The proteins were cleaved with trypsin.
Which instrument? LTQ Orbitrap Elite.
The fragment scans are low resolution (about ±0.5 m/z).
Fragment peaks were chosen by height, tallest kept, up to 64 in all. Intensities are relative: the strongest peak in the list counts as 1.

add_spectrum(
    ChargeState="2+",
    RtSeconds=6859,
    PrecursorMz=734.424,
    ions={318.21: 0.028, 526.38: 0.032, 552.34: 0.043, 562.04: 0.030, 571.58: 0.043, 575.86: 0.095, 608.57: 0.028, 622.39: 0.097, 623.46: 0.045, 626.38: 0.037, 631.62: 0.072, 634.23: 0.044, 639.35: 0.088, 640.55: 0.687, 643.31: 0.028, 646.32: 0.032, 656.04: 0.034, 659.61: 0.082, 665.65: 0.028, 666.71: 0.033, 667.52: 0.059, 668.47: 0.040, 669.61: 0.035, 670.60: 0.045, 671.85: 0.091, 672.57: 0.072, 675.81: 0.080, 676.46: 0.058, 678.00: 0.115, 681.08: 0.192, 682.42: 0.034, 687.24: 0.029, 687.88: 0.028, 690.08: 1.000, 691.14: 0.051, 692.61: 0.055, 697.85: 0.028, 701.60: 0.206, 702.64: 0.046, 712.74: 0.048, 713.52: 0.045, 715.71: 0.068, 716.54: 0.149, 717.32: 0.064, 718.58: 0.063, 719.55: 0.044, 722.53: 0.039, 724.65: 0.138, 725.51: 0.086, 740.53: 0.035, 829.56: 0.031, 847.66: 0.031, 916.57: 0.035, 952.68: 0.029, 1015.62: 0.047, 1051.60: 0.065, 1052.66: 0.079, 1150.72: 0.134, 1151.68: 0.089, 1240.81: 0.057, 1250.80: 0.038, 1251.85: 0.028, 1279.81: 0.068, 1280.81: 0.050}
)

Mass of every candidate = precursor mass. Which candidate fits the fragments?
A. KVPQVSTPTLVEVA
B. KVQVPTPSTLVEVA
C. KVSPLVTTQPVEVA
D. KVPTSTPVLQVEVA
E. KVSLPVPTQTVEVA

Option A.

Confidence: 99%
Peak annotations:
y3	318.21
y8	829.56
y9	916.57
y10	1015.62
y12	1240.81
b5	552.34
b6	639.35
b7	740.53
b10	1051.60
b11	1150.72
b11^2	575.86
b12	1279.81
b12^2	640.55
b13^2	690.08
b6-17	622.39
b7-18	722.53
b13-18^2	681.08
b6-17 isotope	623.46
b11 isotope	1151.68
b12 isotope	1280.81